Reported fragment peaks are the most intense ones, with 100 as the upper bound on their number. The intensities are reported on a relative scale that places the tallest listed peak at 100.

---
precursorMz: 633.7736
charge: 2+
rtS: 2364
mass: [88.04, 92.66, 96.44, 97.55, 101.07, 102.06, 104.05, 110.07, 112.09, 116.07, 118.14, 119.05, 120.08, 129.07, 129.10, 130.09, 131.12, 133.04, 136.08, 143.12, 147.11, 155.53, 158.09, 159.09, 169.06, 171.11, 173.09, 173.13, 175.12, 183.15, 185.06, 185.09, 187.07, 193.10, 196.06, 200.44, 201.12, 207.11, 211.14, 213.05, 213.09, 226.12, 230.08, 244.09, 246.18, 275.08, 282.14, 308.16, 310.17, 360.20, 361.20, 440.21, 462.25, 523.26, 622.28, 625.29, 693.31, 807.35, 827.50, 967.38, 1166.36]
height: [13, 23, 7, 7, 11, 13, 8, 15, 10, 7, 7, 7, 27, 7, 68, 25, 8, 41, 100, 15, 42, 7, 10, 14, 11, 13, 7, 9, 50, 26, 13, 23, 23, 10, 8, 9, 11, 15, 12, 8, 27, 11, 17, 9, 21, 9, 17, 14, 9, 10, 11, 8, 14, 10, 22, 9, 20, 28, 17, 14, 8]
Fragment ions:
y1+ +R	175.12
y2+ +W	361.20
y3+ +T	462.25
y4+ +C[Carbamidomethyl]	622.28
y5+ +A	693.31
y7+ +C[Carbamidomethyl]N	967.38
b2+ +EG	187.07
y1-NH3+	158.09
b2-H2O+	169.06
b3-H2O+	282.14
a1+	102.06
imm R-NH3	112.09
imm C(cam)	133.04
imm W	159.09
Candidate sequences:
* EGLC[Carbamidomethyl]NAC[Carbamidomethyl]TWR: 0.99
Elemental formula: C51H79N17O17S2 | Precursor mass error: +3.6 ppm | Matched intensity: 26% | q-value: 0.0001 | Protein match: Growth/differentiation factor 8 (MSTN, O14793) | Position in protein: 36-45 | Observed mass: 1265.533 Da

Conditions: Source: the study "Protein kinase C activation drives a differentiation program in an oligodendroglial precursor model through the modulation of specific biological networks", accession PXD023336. The sample derives from Homo sapiens. The sample was digested using trypsin. Peptides were fragmented with HCD and the spectra were recorded on Q Exactive.